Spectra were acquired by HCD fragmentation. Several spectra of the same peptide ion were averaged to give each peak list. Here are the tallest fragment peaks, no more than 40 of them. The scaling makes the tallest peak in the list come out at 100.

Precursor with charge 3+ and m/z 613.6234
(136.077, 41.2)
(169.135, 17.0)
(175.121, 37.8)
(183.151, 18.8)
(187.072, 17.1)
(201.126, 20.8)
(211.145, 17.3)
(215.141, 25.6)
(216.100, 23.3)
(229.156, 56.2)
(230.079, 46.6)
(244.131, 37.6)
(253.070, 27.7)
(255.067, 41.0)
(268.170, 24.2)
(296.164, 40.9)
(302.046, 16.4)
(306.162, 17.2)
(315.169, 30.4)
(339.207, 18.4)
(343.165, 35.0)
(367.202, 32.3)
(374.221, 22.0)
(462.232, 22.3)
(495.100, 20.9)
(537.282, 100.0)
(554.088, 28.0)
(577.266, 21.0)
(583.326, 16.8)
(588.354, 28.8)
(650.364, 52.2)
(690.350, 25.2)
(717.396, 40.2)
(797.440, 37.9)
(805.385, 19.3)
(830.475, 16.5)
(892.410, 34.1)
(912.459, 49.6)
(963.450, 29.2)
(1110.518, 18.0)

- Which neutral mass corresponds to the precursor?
  Take the m/z, subtract 1.00728, multiply what remains by 3, and you get 1837.848 Da.

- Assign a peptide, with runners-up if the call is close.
  E[Glu->pyro-Glu]LAAFSQFASDLDDATR
Estimated probability: 99%
Not ruled out: nothing close

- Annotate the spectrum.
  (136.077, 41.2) [n/a]
(169.135, 17.0) [n/a]
(175.121, 37.8) [y1]
(183.151, 18.8) [n/a]
(187.072, 17.1) [n/a]
(201.126, 20.8) [n/a]
(211.145, 17.3) [n/a]
(215.141, 25.6) [n/a]
(216.100, 23.3) [n/a]
(229.156, 56.2) [n/a]
(230.079, 46.6) [n/a]
(244.131, 37.6) [n/a]
(253.070, 27.7) [n/a]
(255.067, 41.0) [n/a]
(268.170, 24.2) [a3]
(296.164, 40.9) [b3]
(302.046, 16.4) [n/a]
(306.162, 17.2) [n/a]
(315.169, 30.4) [n/a]
(339.207, 18.4) [a4]
(343.165, 35.0) [n/a]
(367.202, 32.3) [b4]
(374.221, 22.0) [n/a]
(462.232, 22.3) [y4]
(495.100, 20.9) [n/a]
(537.282, 100.0) [n/a]
(554.088, 28.0) [n/a]
(577.266, 21.0) [y5]
(583.326, 16.8) [n/a]
(588.354, 28.8) [n/a]
(650.364, 52.2) [n/a]
(690.350, 25.2) [y6]
(717.396, 40.2) [n/a]
(797.440, 37.9) [n/a]
(805.385, 19.3) [y7]
(830.475, 16.5) [n/a]
(892.410, 34.1) [y8]
(912.459, 49.6) [n/a]
(963.450, 29.2) [y9]
(1110.518, 18.0) [y10]

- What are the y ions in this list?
  y1, y4, y5, y6, y7, y8, y9 and y10.

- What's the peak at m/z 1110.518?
  The ion y10 accounts for m/z 1110.518: the last 10 residues (FASDLDDATR), charge 1+.

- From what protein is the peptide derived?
  ATP synthase subunit alpha (atpA, P0ABB0), residues 402 to 418.

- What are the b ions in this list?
  b3 and b4.